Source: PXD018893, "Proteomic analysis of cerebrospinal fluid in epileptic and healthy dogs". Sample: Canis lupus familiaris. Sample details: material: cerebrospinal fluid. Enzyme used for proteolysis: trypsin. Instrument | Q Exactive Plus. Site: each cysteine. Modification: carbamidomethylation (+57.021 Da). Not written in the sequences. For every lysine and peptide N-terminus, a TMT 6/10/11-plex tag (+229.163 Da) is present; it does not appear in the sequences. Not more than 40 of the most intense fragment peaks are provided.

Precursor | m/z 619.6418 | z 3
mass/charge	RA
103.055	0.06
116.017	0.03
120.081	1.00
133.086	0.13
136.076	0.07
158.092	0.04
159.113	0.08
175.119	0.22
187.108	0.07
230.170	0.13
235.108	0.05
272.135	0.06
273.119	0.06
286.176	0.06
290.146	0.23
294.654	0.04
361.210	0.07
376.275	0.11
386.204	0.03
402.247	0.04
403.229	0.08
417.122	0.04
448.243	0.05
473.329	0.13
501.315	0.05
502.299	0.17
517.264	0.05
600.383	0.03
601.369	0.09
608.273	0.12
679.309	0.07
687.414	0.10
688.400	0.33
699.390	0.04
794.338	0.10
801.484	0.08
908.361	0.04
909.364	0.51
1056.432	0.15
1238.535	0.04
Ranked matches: {"MSCADDFLSVVLN[+0.9840]R": "99%"}
Modified residues: deamidation on N13 | Precursor mass error: +1.3 ppm | Backbone bonds with an ion: 13 of 13 | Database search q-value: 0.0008 | Protein: Albumin (ALB, A0A8C0P0P8) | Residues: 513-526 | Protein's organism: Canis lupus | Precursor neutral mass: 1855.904 Da | Order taken from the database: none
Annotation: 120.081 (imm(F)), 158.092 (y1-NH3), 159.113 (int(SV-CO)), 175.119 (y1), 187.108 (int(SV)), 230.170 (intact tag), 272.135 (y2-H2O), 273.119 (y2-NH3), 286.176 (int(SVV)), 290.146 (y2), 361.210 (b1), 386.204 (y3-NH3), 403.229 (y3), 448.243 (b2), 502.299 (y4), 601.369 (y5), 608.273 (b3), 679.309 (b4), 688.400 (y6), 794.338 (b5), 801.484 (y7), 909.364 (b6), 1056.432 (b7), 1238.535 (b9-H2O)